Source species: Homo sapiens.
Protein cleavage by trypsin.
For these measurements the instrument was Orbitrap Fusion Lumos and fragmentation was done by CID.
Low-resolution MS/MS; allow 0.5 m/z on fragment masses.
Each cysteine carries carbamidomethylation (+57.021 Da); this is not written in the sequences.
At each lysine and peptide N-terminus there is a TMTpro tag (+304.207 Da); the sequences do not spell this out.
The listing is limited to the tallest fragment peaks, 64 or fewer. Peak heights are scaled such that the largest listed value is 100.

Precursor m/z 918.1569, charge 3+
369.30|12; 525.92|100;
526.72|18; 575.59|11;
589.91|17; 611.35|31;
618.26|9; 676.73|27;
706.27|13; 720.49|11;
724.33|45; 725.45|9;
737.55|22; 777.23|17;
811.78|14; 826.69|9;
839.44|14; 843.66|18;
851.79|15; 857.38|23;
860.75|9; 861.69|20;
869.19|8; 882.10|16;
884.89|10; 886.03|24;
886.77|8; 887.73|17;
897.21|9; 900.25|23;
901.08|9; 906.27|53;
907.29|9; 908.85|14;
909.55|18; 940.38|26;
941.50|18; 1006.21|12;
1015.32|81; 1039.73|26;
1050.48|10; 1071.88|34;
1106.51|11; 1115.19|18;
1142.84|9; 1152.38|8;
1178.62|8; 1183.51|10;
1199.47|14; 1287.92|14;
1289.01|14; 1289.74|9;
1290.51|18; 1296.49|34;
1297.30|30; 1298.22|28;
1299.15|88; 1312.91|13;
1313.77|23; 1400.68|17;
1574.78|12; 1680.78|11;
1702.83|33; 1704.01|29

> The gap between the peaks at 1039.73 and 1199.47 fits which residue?
With a residue mass of 160.03, cysteine (C) with carbamidomethylation matches the gap of 159.74.

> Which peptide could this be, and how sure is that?
#1 KPTDGASSSNCVTDISHLVR, firm

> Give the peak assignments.
b4^2 or y14^3 at 525.92, b14^2 at 1015.32, y6 at 724.33, b15^2 at 1071.88, y16 at 1702.83, y5 at 611.35, y16 isotope at 1704.01, y8 at 940.38, y9 at 1039.73, b11^2 at 857.38, y11 at 1313.77, b1 at 737.55, y17^2 at 909.55, y8 isotope at 941.50, b16^2 at 1115.19, y12 at 1400.68, b6^2 at 589.91, y16^2 at 851.79, y7 at 839.44, y10 at 1199.47, b14-H2O^2 at 1006.21, y3-H2O or b1^2 at 369.30, y14 at 1574.78, b9^2 at 720.49, b4 at 1050.48, b17^2 at 1183.51, b19^2 at 1289.74, y6 isotope at 725.45, b6 at 1178.62

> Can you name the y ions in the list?
y5, y6, y7, y8, y9, y10, y11, y12, y14, y16 and y17.